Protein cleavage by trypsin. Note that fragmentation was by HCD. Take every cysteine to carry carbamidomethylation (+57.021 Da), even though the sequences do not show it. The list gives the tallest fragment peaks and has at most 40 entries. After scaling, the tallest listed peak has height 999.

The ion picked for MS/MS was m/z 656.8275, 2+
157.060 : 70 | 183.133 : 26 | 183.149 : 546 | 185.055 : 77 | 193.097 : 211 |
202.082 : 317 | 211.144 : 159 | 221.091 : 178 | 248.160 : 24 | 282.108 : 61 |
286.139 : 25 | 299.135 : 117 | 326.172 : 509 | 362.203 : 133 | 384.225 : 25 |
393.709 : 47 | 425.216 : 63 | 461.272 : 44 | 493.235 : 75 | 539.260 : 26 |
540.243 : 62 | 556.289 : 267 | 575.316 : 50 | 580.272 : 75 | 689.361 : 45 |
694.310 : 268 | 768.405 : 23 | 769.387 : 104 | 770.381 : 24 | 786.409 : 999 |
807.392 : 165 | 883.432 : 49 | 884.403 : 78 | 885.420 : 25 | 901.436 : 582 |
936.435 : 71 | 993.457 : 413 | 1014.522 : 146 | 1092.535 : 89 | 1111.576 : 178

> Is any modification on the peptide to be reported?
No, none.

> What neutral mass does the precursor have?
1311.640 Da, i.e. (m/z − 1.00728) × 2.

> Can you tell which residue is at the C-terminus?
Lysine, written K.

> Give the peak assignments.
y2 +TK = 248.160, y3 +N = 362.203, y4 +V = 461.272, y5 +N = 575.316, y6 +N = 689.361, y7 +P = 786.409, y7++ = 393.709, y8 +D = 901.436, y9 +I = 1014.522, y10 +P = 1111.576, y10++ = 556.289, b2 +SN = 202.082, b3 +P = 299.135, y7-H2O = 768.405, y7-NH3 = 769.387, y8-H2O = 883.432, y8-NH3 = 884.403, b2-NH3 = 185.055, b3-NH3 = 282.108, internal PI-CO = 183.149, internal PI = 211.144, internal PID = 326.172, internal PNNV = 425.216, internal PNNVN = 539.260

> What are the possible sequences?
SNPIDPNNVNTK
ID confidence: 0.99
Not ruled out: none found
Another precursor seems to contribute: GYVGEINSGSSSR (2+, m/z 656.81): b2 = 221.091, y5 = 493.235, y6 = 580.272, y7 = 694.310, y8 = 807.392, y9 = 936.435, y10 = 993.457